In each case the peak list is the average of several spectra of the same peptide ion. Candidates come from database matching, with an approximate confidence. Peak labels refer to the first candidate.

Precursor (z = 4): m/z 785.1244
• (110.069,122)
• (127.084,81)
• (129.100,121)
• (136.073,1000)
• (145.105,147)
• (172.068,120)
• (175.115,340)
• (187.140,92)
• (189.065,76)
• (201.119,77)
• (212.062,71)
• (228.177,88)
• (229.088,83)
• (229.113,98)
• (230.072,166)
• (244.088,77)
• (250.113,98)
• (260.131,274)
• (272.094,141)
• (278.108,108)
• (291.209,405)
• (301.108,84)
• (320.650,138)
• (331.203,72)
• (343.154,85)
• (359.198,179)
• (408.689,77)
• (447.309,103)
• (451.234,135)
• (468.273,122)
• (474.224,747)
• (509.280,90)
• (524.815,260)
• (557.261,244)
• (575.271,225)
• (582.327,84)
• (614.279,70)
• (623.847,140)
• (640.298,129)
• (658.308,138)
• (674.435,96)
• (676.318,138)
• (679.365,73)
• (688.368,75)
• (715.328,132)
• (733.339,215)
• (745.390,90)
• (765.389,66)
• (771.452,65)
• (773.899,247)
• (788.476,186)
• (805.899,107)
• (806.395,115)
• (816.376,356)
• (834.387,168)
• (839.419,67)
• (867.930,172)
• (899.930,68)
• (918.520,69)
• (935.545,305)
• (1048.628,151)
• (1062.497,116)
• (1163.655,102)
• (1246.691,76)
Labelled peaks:
ion	m/z
y1+ +R	175.12
y2+ +K(+144.10)	447.31
y4+ +NL	674.44
y5+ +N	788.48
y6+ +F	935.55
y6++	468.27
y7+ +I	1048.63
y7++	524.82
y8+ +D	1163.66
y8++	582.33
y12++	805.90
y14++ +GM	899.93
b1+ +(+144.10)-D	260.13
b2+ +V	359.20
b3+ +D	474.22
b4+ +T	575.27
b5+ +T	676.32
b6+ +G	733.34
b7+ +T	834.39
b9+ +LD	1062.50
y5-NH3+	771.45
y6-NH3+	918.52
y9-CH4SO+	1246.69
y12-CH4SO++	773.90
y14-CH4SO++	867.93
b4-H2O+	557.26
b5-H2O+	658.31
b6-H2O+	715.33
b7-H2O+	816.38
a2+	331.20
a7+	806.40
internal GN	172.07
internal GM	189.07
internal LD-CO	201.12
internal NN	229.09
internal LD	229.11
internal DN	230.07
internal NE	244.09
internal NY-CO	250.11
internal NY	278.11
internal GNE	301.11
internal LDN	343.15
imm. Y	136.07
tag ion	145.11
Suggested sequence: (+144.10)-DVDTTGTLDNYGMGNEM(+15.99)DIFNNLK(+144.10)R
Confidence in the match: good
Competing matches: (+144.10)-DVDTTGTLDNYGM(+15.99)GNEMDIFNNLK(+144.10)R - speculative
The peaks do not settle the modification site.
Calculated monoisotopic mass: 3136.4685 Da
Share of listed intensity explained: 78%
Source protein: Serine-repeat antigen protein 5 (SERA5, Q9TY95)
Residues: 450-474
Taxon: Plasmodium falciparum

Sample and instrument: The sample analysed here came from Plasmodium falciparum. Fragmentation: HCD.